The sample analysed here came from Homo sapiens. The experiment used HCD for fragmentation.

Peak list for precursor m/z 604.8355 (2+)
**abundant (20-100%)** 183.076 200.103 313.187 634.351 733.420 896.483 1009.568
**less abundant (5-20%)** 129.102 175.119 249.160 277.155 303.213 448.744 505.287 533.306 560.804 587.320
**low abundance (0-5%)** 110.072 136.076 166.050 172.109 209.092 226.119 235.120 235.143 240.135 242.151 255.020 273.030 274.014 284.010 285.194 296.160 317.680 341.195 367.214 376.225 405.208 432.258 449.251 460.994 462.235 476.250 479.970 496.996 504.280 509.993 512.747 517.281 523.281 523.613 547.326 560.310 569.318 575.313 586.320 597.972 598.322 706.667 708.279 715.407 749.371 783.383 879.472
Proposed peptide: AQIYVTTEKR, probability 99%
Mods: none; Intensity explained: 88%; Bond coverage: 9 of 9; Species: Homo sapiens; Measured neutral mass: 1207.656 Da; Stretches of unproven order: none
Assigned peaks: immonium Y (136.076) | a2 (172.109) | y1 (175.119) | b2-NH3 (183.076) | b2 (200.103) | internal QI (242.151) | internal IY-CO (249.160) | internal IY (277.155) | a3 (285.194) | b3-NH3 (296.160) | y2 (303.213) | b3 (313.187) | y5++ (317.680) | y6++ (367.214) | internal IYV (376.225) | y3 (432.258) | y7++ (448.744) | b4 (476.250) | internal QIYV (504.280) | y8++ (505.287) | y4 (533.306) | a5 (547.326) | y9-H2O++ (560.310) | y9-NH3++ (560.804) | y9++ (569.318) | b5 (575.313) | y5 (634.351) | y6-H2O (715.407) | y6 (733.420) | y7 (896.483) | y8 (1009.568)